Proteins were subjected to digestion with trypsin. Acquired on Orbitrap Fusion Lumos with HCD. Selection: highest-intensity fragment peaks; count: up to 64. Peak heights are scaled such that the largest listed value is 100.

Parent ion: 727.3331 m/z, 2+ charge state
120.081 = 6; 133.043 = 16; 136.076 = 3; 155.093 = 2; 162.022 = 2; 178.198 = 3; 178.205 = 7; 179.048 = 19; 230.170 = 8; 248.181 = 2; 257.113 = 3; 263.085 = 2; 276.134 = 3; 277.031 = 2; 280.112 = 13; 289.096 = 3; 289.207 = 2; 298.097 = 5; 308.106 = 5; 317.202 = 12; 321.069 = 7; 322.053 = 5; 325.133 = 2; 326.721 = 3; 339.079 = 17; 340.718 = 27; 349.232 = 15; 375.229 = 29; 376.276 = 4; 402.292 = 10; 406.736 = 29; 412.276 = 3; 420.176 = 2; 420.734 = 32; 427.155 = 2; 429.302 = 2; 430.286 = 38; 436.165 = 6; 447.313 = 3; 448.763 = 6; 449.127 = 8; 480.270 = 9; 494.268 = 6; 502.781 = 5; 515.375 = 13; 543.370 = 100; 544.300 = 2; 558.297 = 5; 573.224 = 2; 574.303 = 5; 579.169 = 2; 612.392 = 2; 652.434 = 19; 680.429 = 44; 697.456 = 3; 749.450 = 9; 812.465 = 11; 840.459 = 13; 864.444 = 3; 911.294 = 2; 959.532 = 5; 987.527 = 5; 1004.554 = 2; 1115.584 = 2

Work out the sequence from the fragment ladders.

The precursor is at m/z 727.3331, its charge is 2+, and its neutral mass is 1452.652 Da.

y series, reading in from the C-terminus, initial value water plus a proton (19.018):
y1 179.048: +160.030 = C(+57.02)
y2 339.079: +160.031 = C(+57.02)
y(n) 911.294: +572.215 = a gap (residues unknown)
From: last y ion; to: whole peptide (MH+); difference: 542.36 = a gap (residues unknown)

With a proton (1.007) as the starting point, the b ladder from the N-terminus reads:
b1 317.202: +316.195 = S with the terminal +229.16
b2 430.286: +113.084 = L/I
b3 543.370: +113.084 = L/I
b4 680.429: +137.059 = H
b5 840.459: +160.030 = C(+57.02)
b6 987.527: +147.068 = F
b7 1115.584: +128.057 = Q
The last b ion falls 320.06 short of MH+ minus water, which corresponds to perhaps C(+57.02) + C(+57.02)

With a calculated mass of 1452.652 Da, (tmt)-SLLHC(cam)FQC(cam)C(cam) is the matched peptide. The steps do not tell L from I, so the letters chosen there are not shown by the ladders.

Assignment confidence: 99%
Matched peaks:
y1 +C(cam) 179.048
y2 +C(cam) 339.079
y6 911.294
b1 +(tmt)-S 317.202
b2 +L 430.286
b3 +L 543.370
b4 +H 680.429
b4++ 340.718
b5 +C(cam) 840.459
b5++ 420.734
b6 +F 987.527
b6++ 494.268
b7 +Q 1115.584
b7++ 558.297
y2-H2O 321.069
y3-H2O 449.127
b2-H2O 412.276
a1 289.207
a2 402.292
a3 515.375
a4 652.434
a5 812.465
a6 959.532
int. FQ 276.134
int. C(cam)F-CO 280.112
int. QC(cam) 289.096
int. HC(cam) 298.097
int. C(cam)F 308.106
int. C(cam)FQ 436.165
int. HC(cam)FQ 573.224
F immonium 120.081
C(cam) immonium 133.043
tag ion 230.170